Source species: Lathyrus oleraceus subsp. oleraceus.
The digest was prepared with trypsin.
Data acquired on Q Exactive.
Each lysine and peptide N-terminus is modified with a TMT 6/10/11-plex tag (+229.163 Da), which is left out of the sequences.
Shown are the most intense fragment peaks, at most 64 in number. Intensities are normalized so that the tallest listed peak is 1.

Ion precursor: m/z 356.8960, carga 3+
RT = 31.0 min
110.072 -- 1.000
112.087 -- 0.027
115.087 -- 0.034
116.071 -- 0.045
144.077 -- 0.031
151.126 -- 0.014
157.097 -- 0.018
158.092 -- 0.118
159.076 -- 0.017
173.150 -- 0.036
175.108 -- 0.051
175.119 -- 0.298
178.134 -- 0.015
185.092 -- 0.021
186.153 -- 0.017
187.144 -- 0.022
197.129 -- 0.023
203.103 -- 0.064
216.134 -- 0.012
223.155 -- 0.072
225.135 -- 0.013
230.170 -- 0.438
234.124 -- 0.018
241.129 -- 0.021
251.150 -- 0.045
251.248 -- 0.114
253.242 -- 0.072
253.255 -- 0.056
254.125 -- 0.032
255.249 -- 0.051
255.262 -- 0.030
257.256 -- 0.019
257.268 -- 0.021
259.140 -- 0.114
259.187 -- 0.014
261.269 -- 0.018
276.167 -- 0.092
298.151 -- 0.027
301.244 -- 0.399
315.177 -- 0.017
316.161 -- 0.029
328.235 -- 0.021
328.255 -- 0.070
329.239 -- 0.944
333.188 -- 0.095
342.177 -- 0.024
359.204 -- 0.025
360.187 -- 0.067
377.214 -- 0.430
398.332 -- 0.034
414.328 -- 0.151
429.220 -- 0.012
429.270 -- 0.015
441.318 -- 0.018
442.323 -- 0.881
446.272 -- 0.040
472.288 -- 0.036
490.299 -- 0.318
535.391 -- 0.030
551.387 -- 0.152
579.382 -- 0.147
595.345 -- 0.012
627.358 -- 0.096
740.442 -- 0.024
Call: VLHITTR, probability 99%
Monoisotopic mass: 1067.6654 Da
Cleavages seen: 6 of 6
Measured neutral mass: 1067.666 Da
Order taken from the database: none
Peak annotations:
y1: 175.119
y2: 276.167
y3: 377.214
y4: 490.299
y5: 627.358
y6: 740.442
b1: 329.239
b2: 442.323
b3: 579.382
y1-NH3: 158.092
y2-NH3: 259.140
y3-H2O: 359.204
y3-NH3: 360.187
y4-H2O: 472.288
a1: 301.244
a2: 414.328
a3: 551.387
internal TT-CO: 175.108
internal TT-H2O: 185.092
internal TT: 203.103
internal LH-CO: 223.155
internal LH: 251.150
immonium H: 110.072
immonium R-NH3: 112.087
whole tag: 230.170